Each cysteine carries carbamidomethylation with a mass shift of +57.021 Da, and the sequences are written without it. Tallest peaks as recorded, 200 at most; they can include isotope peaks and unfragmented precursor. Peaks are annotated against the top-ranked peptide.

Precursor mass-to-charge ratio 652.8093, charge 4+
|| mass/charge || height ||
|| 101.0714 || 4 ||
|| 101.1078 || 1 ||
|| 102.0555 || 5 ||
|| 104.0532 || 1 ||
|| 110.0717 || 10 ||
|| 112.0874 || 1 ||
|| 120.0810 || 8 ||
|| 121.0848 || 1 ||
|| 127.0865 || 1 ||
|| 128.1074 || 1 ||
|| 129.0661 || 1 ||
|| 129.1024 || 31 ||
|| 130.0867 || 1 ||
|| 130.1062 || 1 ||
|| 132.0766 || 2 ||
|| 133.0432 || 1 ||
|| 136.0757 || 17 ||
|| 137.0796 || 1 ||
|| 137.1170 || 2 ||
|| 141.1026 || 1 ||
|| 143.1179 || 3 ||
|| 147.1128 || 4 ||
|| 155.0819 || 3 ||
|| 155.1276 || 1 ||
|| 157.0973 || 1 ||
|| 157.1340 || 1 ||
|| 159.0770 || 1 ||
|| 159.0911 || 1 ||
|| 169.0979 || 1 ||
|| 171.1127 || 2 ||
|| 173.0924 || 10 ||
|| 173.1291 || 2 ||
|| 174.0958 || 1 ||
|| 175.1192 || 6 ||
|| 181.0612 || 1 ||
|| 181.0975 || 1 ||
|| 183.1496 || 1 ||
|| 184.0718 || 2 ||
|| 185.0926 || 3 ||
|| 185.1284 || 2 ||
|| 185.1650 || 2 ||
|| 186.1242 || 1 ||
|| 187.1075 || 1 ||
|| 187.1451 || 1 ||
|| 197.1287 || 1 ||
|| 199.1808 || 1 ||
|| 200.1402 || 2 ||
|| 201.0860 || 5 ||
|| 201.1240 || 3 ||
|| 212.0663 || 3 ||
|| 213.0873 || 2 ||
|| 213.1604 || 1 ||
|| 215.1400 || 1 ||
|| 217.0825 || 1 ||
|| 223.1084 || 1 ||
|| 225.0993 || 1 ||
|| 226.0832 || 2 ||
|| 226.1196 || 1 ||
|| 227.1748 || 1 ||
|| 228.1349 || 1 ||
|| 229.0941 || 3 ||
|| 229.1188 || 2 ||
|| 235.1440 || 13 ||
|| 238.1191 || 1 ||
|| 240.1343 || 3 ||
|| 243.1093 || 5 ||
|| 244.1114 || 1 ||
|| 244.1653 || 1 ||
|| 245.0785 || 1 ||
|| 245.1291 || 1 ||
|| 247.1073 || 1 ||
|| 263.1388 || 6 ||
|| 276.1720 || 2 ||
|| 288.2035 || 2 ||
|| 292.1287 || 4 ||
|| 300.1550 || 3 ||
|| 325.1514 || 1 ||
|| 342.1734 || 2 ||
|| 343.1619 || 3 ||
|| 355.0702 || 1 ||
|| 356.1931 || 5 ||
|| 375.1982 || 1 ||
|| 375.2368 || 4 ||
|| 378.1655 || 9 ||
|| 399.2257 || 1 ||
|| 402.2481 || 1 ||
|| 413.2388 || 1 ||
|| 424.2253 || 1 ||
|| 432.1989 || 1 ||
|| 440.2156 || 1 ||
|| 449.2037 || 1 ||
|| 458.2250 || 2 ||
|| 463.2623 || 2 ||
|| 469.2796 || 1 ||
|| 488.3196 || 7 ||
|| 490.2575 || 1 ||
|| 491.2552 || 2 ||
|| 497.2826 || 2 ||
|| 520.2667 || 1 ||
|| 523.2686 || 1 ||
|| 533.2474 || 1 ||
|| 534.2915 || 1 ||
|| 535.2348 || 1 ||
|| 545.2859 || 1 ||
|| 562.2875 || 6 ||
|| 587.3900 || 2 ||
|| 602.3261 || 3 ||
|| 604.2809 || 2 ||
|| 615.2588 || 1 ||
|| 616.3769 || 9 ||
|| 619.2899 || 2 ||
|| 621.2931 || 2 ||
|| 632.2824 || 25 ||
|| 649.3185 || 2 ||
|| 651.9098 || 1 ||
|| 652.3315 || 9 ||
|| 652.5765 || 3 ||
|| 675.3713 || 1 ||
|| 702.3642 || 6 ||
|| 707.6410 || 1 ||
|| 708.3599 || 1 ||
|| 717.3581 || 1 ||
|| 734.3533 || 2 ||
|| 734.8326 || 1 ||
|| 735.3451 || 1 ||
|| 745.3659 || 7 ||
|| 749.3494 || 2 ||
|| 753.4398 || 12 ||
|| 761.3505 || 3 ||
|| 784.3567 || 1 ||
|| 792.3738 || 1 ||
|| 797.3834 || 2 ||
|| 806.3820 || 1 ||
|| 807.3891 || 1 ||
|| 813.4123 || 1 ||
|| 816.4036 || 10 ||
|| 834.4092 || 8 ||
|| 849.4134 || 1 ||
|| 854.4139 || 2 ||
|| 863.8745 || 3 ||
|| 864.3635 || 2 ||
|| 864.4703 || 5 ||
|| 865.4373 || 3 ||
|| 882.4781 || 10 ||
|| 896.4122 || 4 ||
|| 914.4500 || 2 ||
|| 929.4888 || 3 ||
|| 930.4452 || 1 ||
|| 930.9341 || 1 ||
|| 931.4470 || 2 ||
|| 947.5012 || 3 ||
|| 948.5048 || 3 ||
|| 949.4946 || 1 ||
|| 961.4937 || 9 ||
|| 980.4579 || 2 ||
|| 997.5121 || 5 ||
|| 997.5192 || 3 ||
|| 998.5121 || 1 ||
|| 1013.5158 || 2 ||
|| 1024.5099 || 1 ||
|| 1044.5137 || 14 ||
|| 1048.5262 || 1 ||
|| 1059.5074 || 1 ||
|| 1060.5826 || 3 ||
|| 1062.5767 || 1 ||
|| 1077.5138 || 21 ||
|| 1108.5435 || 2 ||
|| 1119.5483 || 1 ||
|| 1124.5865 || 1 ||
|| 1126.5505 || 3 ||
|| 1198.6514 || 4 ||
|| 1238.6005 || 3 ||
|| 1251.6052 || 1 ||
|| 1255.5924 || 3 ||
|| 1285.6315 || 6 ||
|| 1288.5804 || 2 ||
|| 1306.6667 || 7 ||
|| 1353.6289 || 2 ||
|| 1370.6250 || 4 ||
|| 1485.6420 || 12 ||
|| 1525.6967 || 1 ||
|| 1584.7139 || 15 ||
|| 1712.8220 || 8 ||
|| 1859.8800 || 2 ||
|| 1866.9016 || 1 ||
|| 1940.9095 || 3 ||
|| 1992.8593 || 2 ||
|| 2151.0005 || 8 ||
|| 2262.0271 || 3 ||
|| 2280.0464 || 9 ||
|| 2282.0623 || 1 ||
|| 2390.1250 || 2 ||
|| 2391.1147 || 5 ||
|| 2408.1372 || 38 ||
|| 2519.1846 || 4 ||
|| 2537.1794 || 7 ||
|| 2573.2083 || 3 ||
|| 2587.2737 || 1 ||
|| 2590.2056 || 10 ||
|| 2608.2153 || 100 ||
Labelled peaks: [(175.1192, "y1"), (288.2035, "y2"), (375.2368, "y3"), (488.3196, "y4"), (616.3769, "y5"), (753.4398, "y6"), (882.4781, "y7"), (997.5121, "y8"), (1126.5505, "y9"), (1255.5924, "y10"), (1370.6250, "y11"), (1485.6420, "y12"), (1584.7139, "y13"), (1712.8220, "y14"), (1859.8800, "y15"), (930.4452, "y15++"), (2151.0005, "y17"), (2280.0464, "y18"), (2408.1372, "y19"), (2537.1794, "y20"), (201.0860, "b2"), (458.2250, "b4"), (621.2931, "b5"), (749.3494, "b6"), (896.4122, "b7"), (1024.5099, "b8"), (342.1734, "b8+++"), (562.2875, "b9++"), (375.1982, "b9+++"), (1238.6005, "b10"), (1353.6289, "b11"), (863.8745, "b14++"), (1992.8593, "b16"), (707.6410, "b17+++"), (864.4703, "y7-H2O"), (490.2575, "y8-H2O++"), (1108.5435, "y9-H2O"), (619.2899, "y10-H2O++"), (784.3567, "y13-NH3++"), (2262.0271, "y18-H2O"), (2390.1250, "y19-H2O"), (2391.1147, "y19-NH3"), (2519.1846, "y20-H2O"), (440.2156, "b4-H2O"), (173.0924, "a2"), (2608.2153, "parent"), (101.0714, "immonium Q"), (101.1078, "immonium K"), (102.0555, "immonium E"), (110.0717, "immonium H"), (112.0874, "immonium R-NH3"), (120.0810, "immonium F"), (136.0757, "immonium Y"), (121.0848, "immonium F 13C"), (137.0796, "immonium Y 13C"), (174.0958, "a2 13C"), (998.5121, "y8 13C")]
Candidates:
- AEKEYQFKVDDEEN[Deamidated]EHQLSLR | 0.99
PTMs: deamidation on N14
Elemental formula: C112H170N30O42
Calculated mass: 2607.2089 Da
Mass error: -0.3 ppm
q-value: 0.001
Measured neutral mass: 2607.208 Da

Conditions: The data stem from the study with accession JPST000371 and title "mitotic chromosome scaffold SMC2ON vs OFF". The sample derives from Gallus gallus. Mitotic chromosome scaffolds isolated from SILAC-labelled cells with SMC2 on or off, mixed, digested and analysed by LC-MS/MS with HCD on an LTQ Orbitrap Velos. Recorded for this sample: material: mitotic chromosome scaffold; silac mix: SMC2 on versus SMC2 off. Peptides were produced with trypsin as the protease. Measurements were performed with LTQ Orbitrap Velos as the instrument.